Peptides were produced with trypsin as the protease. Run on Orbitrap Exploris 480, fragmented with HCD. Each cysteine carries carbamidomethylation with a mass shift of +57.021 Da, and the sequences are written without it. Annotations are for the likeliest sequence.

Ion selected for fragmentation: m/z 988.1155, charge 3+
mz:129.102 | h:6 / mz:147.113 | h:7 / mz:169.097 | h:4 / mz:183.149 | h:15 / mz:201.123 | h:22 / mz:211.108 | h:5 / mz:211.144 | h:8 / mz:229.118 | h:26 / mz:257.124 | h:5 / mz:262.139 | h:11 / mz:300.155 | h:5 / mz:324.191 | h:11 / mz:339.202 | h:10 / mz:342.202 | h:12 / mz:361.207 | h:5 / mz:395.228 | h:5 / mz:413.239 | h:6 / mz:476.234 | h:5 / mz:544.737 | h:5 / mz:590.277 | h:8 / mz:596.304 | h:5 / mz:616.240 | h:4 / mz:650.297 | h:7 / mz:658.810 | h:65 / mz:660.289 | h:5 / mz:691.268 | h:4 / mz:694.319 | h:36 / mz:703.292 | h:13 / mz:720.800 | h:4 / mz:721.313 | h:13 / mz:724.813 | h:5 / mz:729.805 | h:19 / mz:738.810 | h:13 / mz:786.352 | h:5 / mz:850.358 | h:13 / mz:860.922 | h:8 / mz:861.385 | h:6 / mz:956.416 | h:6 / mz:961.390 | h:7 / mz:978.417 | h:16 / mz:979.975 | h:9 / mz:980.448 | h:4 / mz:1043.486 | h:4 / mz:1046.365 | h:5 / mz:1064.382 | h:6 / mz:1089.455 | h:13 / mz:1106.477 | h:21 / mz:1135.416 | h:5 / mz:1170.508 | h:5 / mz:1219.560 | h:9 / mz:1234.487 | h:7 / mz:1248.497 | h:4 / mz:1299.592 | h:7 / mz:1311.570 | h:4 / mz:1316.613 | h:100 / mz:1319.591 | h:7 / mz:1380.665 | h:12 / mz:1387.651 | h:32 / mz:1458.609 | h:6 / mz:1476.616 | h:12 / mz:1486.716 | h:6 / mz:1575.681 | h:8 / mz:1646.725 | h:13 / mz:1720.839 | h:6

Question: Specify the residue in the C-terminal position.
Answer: Lysine, K.

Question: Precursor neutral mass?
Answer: Subtract 1.00728 from the m/z and multiply the result by 3: 2961.325 Da.

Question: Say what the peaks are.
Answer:
  147.113 y1
  262.139 y2
  361.207 y3
  476.234 y4
  590.277 y5
  721.313 y6
  850.358 y7
  978.417 y8
  1106.477 y9
  1219.560 y10
  1316.613 y11
  658.810 y11++
  1387.651 y12
  1486.716 y13
  229.118 b2
  342.202 b3
  413.239 b4
  786.352 b7
  1043.486 b9
  703.292 b12++
  1476.616 b13
  738.810 b13++
  1575.681 b14
  1646.725 b15
  129.102 y1-H2O
  961.390 y8-NH3
  1089.455 y9-NH3
  544.737 y9-H2O++
  1299.592 y11-NH3
  650.297 y11-NH3++
  211.108 b2-H2O
  324.191 b3-H2O
  395.228 b4-H2O
  1458.609 b13-H2O
  729.805 b13-H2O++
  201.123 a2
  169.097 internal AP
  183.149 internal PI-CO
  211.144 internal PI
  257.124 internal QQ
  300.155 internal LAD
  339.202 internal PIQ
  596.304 internal PIQQE

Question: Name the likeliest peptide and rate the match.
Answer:
1. EVLADEEKECDSAVAPIQQEMNDVDK, very strong, 99%

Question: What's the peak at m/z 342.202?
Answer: m/z 342.202 = b3; the first 3 residues (EVL), charge 1+.

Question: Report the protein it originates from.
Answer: Chaperone protein HtpG (DWZ95_19995, A0A415MZV2, Bacteroides intestinalis), residues 573 to 598 (not unique: other genes encoding it, 1).